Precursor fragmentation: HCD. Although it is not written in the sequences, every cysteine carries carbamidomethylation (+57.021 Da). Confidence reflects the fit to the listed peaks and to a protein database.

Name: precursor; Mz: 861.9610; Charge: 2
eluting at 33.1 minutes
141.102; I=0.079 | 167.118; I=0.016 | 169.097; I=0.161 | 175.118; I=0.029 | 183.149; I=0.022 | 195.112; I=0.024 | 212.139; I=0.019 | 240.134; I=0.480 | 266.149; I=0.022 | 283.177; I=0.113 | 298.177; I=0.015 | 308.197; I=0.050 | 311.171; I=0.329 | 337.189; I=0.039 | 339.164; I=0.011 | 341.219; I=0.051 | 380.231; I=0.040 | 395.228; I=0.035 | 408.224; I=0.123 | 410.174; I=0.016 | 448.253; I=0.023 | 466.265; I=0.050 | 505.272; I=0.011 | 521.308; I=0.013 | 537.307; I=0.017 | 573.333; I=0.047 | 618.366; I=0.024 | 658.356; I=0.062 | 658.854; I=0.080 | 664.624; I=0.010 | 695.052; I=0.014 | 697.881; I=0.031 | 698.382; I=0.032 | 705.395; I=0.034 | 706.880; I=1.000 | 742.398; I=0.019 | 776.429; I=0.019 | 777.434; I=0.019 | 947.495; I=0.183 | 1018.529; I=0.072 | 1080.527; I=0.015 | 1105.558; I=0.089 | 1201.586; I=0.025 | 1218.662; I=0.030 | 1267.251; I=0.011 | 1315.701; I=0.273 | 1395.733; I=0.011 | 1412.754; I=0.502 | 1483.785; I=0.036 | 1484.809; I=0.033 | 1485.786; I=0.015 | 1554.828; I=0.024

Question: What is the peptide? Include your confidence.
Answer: PAAAPPLSAPNYPTISR (99%)

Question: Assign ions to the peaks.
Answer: 141.102 = a2, 167.118 = internal PP-CO, 169.097 = b2, 175.118 = y1, 195.112 = internal PP, 212.139 = a3, 240.134 = b3, 266.149 = internal APP, 283.177 = a4, 298.177 = internal PLS, 308.197 = internal PPL, 311.171 = b4, 337.189 = internal AAPP, 380.231 = a5, 395.228 = internal PPLS, 408.224 = b5, 466.265 = internal PPLSA, 505.272 = b6, 573.333 = y5, 618.366 = b7, 658.356 = y12 2+, 658.854 = y12 2+ isotope, 697.881 = y13-H2O 2+, 698.382 = y13-H2O 2+ isotope, 705.395 = b8, 706.880 = y13 2+, 742.398 = y14 2+, 776.429 = b9, 947.495 = y8, 1018.529 = y9, 1105.558 = y10, 1315.701 = y12, 1395.733 = y13-NH3, 1412.754 = y13, 1483.785 = y14, 1554.828 = y15